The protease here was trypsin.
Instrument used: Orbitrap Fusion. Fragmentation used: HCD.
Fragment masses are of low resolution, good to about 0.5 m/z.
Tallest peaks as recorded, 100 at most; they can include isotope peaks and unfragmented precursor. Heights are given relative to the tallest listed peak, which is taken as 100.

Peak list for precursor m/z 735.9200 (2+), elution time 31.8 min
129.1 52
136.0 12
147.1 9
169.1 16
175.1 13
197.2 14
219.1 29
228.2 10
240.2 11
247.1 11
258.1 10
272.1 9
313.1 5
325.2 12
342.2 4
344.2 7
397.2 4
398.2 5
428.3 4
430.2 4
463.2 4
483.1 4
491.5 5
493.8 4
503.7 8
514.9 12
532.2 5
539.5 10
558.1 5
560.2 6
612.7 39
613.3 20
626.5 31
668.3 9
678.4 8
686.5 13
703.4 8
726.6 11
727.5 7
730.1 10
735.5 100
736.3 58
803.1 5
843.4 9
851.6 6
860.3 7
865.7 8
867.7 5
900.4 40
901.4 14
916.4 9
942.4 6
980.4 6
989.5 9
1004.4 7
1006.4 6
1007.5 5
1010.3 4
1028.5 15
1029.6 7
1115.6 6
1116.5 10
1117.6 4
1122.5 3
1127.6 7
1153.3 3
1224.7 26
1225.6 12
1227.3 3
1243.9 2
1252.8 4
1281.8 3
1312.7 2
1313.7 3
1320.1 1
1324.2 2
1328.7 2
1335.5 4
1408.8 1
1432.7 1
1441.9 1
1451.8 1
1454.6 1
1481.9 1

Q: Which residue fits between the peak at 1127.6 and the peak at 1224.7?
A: The spacing of 97.1 matches proline (P), whose residue mass is 97.1.

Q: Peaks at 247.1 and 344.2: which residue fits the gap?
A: Gap: 97.1 | Match: proline (P) | Residue mass: 97.1

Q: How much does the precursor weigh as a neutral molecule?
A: The expression (m/z − 1.00728) × 2 evaluates to 1469.825 Da.

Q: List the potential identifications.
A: {"VFPVKPLRESVAE": "99%"}

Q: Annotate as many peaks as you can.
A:
* 219.1 = y2 or a2
* 247.1 = b2
* 344.2 = b3
* 514.9 = y9(2+)
* 612.7 = y11(2+)
* 668.3 = b6
* 686.5 = y12(2+)
* 900.4 = y8
* 901.4 = y8 M+1
* 1028.5 = y9
* 1029.6 = y9 M+1
* 1127.6 = y10
* 1224.7 = y11
* 1225.6 = y11 M+1
* 1252.8 = b11

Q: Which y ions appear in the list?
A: y8, y9, y10, y11 and y12.